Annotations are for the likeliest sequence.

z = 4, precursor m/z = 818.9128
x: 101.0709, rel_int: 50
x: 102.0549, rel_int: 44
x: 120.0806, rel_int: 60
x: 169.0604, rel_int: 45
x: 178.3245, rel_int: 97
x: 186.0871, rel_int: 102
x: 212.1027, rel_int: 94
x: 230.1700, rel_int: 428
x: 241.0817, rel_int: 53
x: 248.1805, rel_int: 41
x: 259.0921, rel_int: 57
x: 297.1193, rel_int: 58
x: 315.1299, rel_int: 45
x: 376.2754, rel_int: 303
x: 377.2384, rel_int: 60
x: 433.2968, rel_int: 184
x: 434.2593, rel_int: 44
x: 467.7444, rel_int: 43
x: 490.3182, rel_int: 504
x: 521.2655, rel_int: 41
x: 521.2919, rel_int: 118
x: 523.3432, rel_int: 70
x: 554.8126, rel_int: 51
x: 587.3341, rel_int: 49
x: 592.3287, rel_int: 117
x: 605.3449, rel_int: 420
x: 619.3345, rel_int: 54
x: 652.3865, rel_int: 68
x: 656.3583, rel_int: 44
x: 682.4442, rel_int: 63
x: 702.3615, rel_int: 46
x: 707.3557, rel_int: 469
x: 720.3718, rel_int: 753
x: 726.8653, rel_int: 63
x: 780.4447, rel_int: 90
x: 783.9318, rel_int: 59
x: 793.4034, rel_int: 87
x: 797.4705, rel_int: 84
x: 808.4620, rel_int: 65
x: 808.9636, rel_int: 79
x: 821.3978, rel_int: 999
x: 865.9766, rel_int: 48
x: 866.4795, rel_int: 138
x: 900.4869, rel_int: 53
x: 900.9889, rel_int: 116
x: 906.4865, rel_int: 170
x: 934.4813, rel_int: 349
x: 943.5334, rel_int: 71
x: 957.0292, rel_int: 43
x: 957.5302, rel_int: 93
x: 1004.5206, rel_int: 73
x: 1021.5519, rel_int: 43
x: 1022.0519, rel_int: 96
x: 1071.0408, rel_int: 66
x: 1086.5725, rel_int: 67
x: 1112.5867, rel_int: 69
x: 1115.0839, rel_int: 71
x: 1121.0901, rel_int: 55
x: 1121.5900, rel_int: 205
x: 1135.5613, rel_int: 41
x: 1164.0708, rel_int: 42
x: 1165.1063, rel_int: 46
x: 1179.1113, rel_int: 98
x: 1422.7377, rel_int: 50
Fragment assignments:
| m/z | ion |
|---|---|
| 821.3978 | b6 |
| 720.3718 | y5 |
| 490.3182 | y3 |
| 707.3557 | b5 |
| 230.1700 | tag ion |
| 605.3449 | y4 |
| 934.4813 | b7 |
| 376.2754 | y1 |
| 433.2968 | y2 |
| 906.4865 | a7 |
| 521.2919 | b3 |
| 592.3287 | b4 |
| 186.0871 | internal-GQ |
| 1022.0519 | b15-H3PO4^2 iso1 |
| 212.1027 | internal-PN |
| 957.5302 | b14-H3PO4^2 iso1 |
| 793.4034 | a6 |
| 797.4705 | internal-PNLK(tmt)D |
| 808.9636 | b11^2 iso1 |
| 1004.5206 | y8 |
| 808.4620 | b11^2 |
| 682.4442 | internal-PNLK(tmt) |
| 377.2384 | b1 |
| 120.0806 | immonium F |
| 297.1193 | internal-EGQ-H2O |
| 259.0921 | internal-EE |
| 1121.0901 | y17-H3PO4^2 |
| 900.4869 | b13-H3PO4^2 |
| 241.0817 | internal-EE-H2O |
| 101.0709 | immonium Q |
| 587.3341 | y4-H2O |
| 865.9766 | b12^2 |
| 702.3615 | y5-H2O |
| 315.1299 | internal-EGQ |
| 434.2593 | b2 |
| 102.0549 | immonium E |
| 1021.5519 | b15-H3PO4^2 |
| 957.0292 | b14-H3PO4^2 |
Putative peptide: (tmt)-FGSADNIPNLK(tmt)DS(ph)LEEGQVDDGGK(tmt) 99%
Modifications: a TMT 6/10/11-plex tag on the N-terminus, a TMT 6/10/11-plex tag on K11, phosphorylation on S13 and a TMT 6/10/11-plex tag on K24
Elemental formula: C129[13C]12H226N32[15N]3O51P
Precursor error: +0.1 ppm
Share of listed intensity explained: 78%
Bonds covered: 15 of 23
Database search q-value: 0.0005
Protein: Transmembrane and coiled-coil domains protein 1 (Tmcc1, Q69ZZ6)
Location: 376-399
Precursor neutral mass: 3271.622 Da

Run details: The material is from Mus musculus. Recorded for this sample: strain: C57BL/6J; material: quadriceps muscle; extract: TiO2 phosphopeptide enrichment (acetyl-lysine flow-through); sex: female; mixed groups: young, aged, aged + Corylin, pooled reference. Protease for the digest: trypsin. These spectra were measured on Orbitrap Fusion Lumos.